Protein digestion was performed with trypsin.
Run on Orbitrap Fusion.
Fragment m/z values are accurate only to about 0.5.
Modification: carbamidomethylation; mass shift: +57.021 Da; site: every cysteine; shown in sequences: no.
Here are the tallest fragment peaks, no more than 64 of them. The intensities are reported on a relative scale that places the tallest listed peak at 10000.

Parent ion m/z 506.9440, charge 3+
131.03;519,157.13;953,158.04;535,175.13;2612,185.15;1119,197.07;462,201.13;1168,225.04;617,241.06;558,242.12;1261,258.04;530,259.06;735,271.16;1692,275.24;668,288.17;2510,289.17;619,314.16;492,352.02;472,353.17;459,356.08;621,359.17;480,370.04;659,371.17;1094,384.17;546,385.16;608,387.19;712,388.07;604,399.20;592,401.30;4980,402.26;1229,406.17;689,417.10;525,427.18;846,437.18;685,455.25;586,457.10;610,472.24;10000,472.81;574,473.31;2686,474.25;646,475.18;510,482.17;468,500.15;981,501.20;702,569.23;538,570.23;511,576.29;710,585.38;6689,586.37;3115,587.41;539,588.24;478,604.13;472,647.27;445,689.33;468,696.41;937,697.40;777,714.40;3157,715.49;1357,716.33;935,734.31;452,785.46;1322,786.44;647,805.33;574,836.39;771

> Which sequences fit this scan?
LQEEFSAELAILR - secure, 99%

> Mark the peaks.
y1-H2O at 157.13 | y1 at 175.13 | y3++ at 201.13 | b2 at 242.12 | y2-NH3 at 271.16 | y2 at 288.17 | b3 at 371.17 | y3 at 401.30 | y3 13C at 402.26 | y4-NH3 at 455.25 | y4 at 472.24 | b4-H2O at 482.17 | b4 at 500.15 | y5 at 585.38 | y5 13C at 586.37 | b5 at 647.27 | y6-H2O at 696.41 | y6 at 714.40 | y6 13C at 715.49 | b6 at 734.31 | y7 at 785.46 | y7 13C at 786.44 | b7 at 805.33

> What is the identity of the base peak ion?
Peak m/z 472.24 -> y4: the last 4 residues (AILR), charge 1+.

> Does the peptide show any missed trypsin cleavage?
Zero.

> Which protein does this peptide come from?
Carbohydrate-selective porin OprB (Tery_1234, Q116J0), residues 196 to 208.